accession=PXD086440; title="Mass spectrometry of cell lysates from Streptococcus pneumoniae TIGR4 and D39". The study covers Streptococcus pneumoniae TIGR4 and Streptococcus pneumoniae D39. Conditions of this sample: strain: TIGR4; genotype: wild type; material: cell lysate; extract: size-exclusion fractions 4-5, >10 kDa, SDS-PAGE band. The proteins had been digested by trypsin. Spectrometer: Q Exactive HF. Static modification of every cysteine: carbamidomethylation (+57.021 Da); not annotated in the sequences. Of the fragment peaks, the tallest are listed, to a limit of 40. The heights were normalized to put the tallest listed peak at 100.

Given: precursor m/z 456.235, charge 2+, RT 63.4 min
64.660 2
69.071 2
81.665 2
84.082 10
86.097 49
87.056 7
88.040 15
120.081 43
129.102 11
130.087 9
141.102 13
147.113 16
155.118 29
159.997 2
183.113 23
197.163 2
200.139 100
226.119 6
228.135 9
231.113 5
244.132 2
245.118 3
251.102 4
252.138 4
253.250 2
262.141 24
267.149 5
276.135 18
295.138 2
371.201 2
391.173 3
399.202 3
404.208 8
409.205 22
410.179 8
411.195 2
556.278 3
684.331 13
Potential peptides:
  NIGAFFDK, probability 0.99
Mods: none | Calculated monoisotopic mass: 910.4549 Da | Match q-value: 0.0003 | Protein: Cell wall-associated serine protease PrtA (prtA, A0A0H2ZRA8) | Residues: 468-475 | Precursor neutral mass: 910.455 Da
Marked peaks: Imm-K-17 (84.08); Imm-L/I (86.10); a1 (87.06); Imm-D (88.04); Imm-F (120.08); y1-18 (129.10); y1-17 (130.09); y1 (147.11); a2 (200.14); b2 (228.14); y2-18 (244.13); y2-17 (245.12); y2 (262.14); b3-18 (267.15); GAF internal (276.14); y3 (409.21); y4 (556.28); y6 (684.33)